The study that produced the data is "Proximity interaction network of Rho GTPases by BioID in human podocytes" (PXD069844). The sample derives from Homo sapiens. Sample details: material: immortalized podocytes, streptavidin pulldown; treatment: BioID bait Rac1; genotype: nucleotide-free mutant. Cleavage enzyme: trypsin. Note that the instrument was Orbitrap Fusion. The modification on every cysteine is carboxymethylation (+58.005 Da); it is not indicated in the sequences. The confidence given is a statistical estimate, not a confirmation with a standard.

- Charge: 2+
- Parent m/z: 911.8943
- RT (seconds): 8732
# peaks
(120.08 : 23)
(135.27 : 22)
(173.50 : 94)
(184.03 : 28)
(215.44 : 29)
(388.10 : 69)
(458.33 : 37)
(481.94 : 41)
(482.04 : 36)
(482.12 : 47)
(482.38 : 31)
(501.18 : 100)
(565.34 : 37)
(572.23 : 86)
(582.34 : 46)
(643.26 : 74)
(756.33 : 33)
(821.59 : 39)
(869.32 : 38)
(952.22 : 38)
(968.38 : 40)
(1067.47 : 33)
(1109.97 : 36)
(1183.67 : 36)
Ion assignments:
869.32 y(8)
968.38 y(9) +V
388.10 b(3) +(+42.01)-DDD
501.18 b(4) +I
572.23 b(5) +A
643.26 b(6) +A
756.33 b(7) +L
Top candidate: (+42.01)-DDDIAALVVDNGSGMCK
ID confidence: probable, 90%
Formula: C73H119N19O31S2
Monoisotopic mass: 1821.7761 Da
Matched intensity: 40%
From protein: Actin, cytoplasmic 1 (ACTB, P60709)
Protein positions: 2-18
Species: Homo sapiens
Neutral mass: 1821.774 Da
Order not shown by the fragments: D1-D3, D10-K17